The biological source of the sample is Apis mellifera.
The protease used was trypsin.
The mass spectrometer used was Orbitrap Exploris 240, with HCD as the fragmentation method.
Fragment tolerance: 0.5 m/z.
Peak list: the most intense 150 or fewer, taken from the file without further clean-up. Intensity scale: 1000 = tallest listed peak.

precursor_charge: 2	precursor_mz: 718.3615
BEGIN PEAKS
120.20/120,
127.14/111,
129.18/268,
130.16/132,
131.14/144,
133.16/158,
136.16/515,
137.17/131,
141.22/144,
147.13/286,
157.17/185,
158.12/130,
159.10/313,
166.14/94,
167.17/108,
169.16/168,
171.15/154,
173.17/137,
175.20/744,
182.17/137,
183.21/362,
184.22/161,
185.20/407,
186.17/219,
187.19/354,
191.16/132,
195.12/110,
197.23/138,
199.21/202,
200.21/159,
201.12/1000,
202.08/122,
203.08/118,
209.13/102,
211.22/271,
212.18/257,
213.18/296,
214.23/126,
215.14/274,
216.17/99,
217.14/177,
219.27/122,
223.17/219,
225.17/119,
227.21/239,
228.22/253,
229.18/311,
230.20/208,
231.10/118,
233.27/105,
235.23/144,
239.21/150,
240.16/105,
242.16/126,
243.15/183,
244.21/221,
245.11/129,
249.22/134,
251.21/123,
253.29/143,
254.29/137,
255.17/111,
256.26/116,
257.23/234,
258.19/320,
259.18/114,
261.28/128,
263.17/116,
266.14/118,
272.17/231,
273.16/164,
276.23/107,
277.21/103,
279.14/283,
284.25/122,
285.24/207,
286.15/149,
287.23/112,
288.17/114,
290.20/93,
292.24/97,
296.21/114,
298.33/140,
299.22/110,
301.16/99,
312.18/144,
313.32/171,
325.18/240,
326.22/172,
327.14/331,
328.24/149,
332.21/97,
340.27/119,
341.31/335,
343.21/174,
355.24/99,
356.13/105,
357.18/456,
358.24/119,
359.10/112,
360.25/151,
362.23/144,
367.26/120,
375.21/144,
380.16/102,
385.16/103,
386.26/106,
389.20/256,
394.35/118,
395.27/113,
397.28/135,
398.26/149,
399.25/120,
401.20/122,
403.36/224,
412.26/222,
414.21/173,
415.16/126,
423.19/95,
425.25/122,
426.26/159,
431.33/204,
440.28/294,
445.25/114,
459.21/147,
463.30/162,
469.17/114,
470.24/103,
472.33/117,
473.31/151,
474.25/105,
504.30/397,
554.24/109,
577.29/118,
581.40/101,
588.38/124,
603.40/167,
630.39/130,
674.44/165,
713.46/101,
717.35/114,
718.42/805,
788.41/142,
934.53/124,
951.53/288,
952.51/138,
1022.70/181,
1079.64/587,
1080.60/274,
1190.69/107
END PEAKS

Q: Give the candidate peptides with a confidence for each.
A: DLQGAYNAVTIDR (prob. 0.99)

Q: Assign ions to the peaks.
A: imm(Y) at 136.16, y_1-18 at 157.17, y_1 at 175.20, a_2 at 201.12, b_2-18 at 211.22, b_2 at 229.18, y_2-18 at 272.17, y_2 at 290.20, b_3-17 at 340.27, b_3 at 357.18, b_3 isotope at 358.24, a_4 or y_3-17 at 386.26, b_4-17 at 397.28, y_3 at 403.36, b_4 at 414.21, y_4 at 504.30, y_5 at 603.40, y_6 at 674.44, y_7 at 788.41, y_8 at 951.53, y_8 isotope at 952.51, y_10 at 1079.64, y_10 isotope at 1080.60

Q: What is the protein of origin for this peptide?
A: Exosome RNA helicase MTR4 (LOC551637, A0A7M7GCN8), residues 606 to 618.

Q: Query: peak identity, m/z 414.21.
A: The peak at m/z 414.21 is b_4: the first 4 residues (DLQG), charge 1+.

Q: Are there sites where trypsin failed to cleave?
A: None.

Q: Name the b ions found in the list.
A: b2, b3 and b4.